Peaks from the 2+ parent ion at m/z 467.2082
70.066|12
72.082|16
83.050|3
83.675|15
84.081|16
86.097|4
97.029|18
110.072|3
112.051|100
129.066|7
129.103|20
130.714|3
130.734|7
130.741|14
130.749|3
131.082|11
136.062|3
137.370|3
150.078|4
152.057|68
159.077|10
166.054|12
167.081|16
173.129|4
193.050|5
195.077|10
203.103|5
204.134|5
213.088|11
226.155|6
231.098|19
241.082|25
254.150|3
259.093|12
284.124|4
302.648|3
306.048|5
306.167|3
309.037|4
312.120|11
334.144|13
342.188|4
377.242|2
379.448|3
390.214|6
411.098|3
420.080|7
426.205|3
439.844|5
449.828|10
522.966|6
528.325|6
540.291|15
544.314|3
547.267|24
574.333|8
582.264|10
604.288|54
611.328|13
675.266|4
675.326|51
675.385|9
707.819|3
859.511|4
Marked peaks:
604.29 → y6
675.33 → y7
241.08 → b2-H2O
547.27 → y5
231.10 → a2
540.29 → y6-CH4SO
334.14 → y3
611.33 → y7-CH4SO
70.07 → Imm-P
166.05 → y1
259.09 → b2
312.12 → b3-H2O
582.26 → b6-H2O
342.19 → internal AGGR
302.65 → y6++
Assignment: EEAGGRPAM(ox)
Posterior probability: 99%
Mods: oxidation on M9
Molecular formula: C36H60N12O15S
Theoretical neutral mass: 932.4022 Da
Backbone bonds with an ion: 5 of 8
Source protein: Heterogeneous nuclear ribonucleoprotein U (HNRNPU, Q00839)
Species: Homo sapiens
Precursor neutral mass: 932.402 Da
Residues the ladder does not order: G5-R6, P7-A8

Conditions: The sample was obtained from Homo sapiens. Sample details: material: xenograft tumor from NSG mouse; clinical group: acute myeloid leukemia; extract: MHC class I peptides. Keep in mind that nobody digested this sample with a protease before measuring it. MS/MS acquired on Q Exactive HF.